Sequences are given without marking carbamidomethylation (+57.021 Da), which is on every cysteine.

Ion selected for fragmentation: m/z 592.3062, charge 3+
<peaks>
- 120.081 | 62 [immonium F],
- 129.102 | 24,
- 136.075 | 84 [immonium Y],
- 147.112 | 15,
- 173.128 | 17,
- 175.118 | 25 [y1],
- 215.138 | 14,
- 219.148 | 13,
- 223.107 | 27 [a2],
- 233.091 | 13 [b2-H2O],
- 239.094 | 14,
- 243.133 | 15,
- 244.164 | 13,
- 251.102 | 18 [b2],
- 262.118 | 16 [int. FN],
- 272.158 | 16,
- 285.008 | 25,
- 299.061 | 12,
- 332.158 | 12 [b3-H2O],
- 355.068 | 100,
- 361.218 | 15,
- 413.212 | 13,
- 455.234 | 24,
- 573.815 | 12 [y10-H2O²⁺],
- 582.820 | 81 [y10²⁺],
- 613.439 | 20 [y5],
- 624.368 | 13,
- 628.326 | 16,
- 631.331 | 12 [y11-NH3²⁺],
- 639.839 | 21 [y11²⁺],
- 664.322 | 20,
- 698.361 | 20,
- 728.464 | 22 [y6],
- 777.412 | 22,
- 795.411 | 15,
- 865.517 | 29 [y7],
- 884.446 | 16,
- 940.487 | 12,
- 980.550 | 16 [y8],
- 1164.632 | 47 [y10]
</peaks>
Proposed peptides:
* YSVFNPSDHDLVLIR: confident
Elemental formula: C81H123N21O24
Calculated mass: 1773.9050 Da
Matched intensity: 53%
From protein: Hepatocyte growth factor activator serine protease (HGFAC, Q04756)
Location: 488-502
Species: Homo sapiens
Observed mass: 1773.897 Da
Order not shown by the fragments: Y1-S2, V3-F4, P6-S7, L11-I14

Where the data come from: The specimen is from Homo sapiens. Sample details: material: conditioned medium (secretome); treatment: normoxia (21% oxygen); time: 24 h; medium: serum-free DMEM; method: SILAC (heavy R10/K8 and light R0/K0, mixed 1:1); silac mix: bone tropic heavy, parental light. Fragmentation type: HCD.